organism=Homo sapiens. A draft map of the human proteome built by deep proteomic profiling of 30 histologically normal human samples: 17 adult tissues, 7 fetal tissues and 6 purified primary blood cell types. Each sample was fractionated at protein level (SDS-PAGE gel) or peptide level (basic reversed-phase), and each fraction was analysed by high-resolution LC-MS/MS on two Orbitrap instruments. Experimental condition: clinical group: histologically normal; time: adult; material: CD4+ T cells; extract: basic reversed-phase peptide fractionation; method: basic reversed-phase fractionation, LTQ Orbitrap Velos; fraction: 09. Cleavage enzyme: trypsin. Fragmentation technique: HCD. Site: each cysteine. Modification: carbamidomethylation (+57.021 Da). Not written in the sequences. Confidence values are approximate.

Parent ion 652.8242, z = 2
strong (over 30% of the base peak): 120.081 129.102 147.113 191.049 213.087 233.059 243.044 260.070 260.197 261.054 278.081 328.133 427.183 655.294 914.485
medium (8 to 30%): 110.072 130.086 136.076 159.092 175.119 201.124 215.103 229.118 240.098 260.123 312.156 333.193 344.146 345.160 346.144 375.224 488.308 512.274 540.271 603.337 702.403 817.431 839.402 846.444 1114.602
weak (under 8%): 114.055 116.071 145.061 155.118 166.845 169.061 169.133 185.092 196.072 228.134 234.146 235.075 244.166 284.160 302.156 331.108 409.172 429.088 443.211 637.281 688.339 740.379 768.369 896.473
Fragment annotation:
129.10 → y(1)-H2O
130.09 → y(1)-NH3
147.11 → y(1)
191.05 → b(1)
260.07 → b(2)-H2O
260.20 → y(2)
278.08 → b(2)
312.16 → int. PDV
344.15 → int. DLD
375.22 → y(3)
427.18 → int. PDVD
443.21 → int. DVDL
488.31 → y(4)
540.27 → int. PDVDL
603.34 → y(5)
655.29 → int. PDVDLD
702.40 → y(6)
817.43 → y(7)
896.47 → y(8)-H2O
914.49 → y(8)
1114.60 → y(10)
Possible peptides: {"[+43.0058]-M[+15.9949]SLPDVDLDLK": "99%"}
Modifications: carbamylation on the N-terminus and oxidation on M1 | Formula: C55H93N13O21S | Calculated monoisotopic mass: 1303.6330 Da | Cleavages seen: 10 of 10 | Organism: Homo sapiens | Measured neutral mass: 1303.634 Da